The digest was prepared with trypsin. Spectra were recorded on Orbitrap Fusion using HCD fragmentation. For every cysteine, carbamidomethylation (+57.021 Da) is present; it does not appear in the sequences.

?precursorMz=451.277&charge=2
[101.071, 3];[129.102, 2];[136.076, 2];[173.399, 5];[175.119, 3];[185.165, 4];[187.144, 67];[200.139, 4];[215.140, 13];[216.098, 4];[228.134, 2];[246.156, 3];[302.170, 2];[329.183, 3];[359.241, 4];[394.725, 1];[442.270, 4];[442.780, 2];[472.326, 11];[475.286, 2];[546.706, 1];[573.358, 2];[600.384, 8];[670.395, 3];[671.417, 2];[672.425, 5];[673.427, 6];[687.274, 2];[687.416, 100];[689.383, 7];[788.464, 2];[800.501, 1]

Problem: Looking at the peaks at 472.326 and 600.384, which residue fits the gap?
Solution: The two peaks differ by 128.058; this matches glutamine (Q), residue mass 128.059.

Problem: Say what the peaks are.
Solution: y1 at 175.119, y2 at 246.156, y3 at 359.241, y4 at 472.326, y5 at 600.384, y6 at 687.416, y7 at 800.501, b2 at 215.140, b3 at 302.170, y6-NH3 at 670.395, a2 at 187.144, precursor-H2O 2+ at 442.270, int(SQ) at 216.098, int(ISQ) at 329.183, Q immonium at 101.071

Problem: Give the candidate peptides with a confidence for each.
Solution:
1. TISQLIAR	99%

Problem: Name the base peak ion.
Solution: What appears at m/z 687.416 is y6, namely the last 6 residues (SQLIAR), charge 1+.